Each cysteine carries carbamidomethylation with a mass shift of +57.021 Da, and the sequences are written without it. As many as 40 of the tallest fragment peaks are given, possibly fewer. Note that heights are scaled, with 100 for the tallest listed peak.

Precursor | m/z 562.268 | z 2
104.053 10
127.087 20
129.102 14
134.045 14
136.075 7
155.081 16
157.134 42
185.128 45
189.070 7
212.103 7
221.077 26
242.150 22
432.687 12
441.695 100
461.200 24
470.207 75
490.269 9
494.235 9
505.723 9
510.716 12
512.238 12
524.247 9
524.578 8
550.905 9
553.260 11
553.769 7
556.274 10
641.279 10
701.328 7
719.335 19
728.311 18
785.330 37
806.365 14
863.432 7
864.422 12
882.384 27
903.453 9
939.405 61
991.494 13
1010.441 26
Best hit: LAGPGSEKYSD (confident, 99%)
Elemental formula: C48H74N12O19
Share of listed intensity explained: 79%
Precursor neutral mass: 1122.521 Da
Termini: one end was not made by the enzyme
Order not fixed by the main ion series: K8-Y9
Peaks accounted for:
m/z 127.087: int(GP-28)
m/z 134.045: y1
m/z 136.075: imm Y
m/z 155.081: int(GP)
m/z 157.134: a2
m/z 185.128: b2
m/z 212.103: int(GPG)
m/z 221.077: y2
m/z 242.150: b3
m/z 432.687: y8-18^2
m/z 441.695: y8^2
m/z 461.200: y9-18^2
m/z 470.207: y9^2
m/z 505.723: y10^2
m/z 512.238: y4
m/z 553.260: parent-18^2
m/z 553.769: parent-18^2 isotope
m/z 641.279: y5
m/z 728.311: y6
m/z 785.330: y7
m/z 882.384: y8
m/z 903.453: b9
m/z 939.405: y9
m/z 1010.441: y10

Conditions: How were the spectra acquired? On Orbitrap Fusion ETD, using HCD. Sample: chemically synthesised peptides.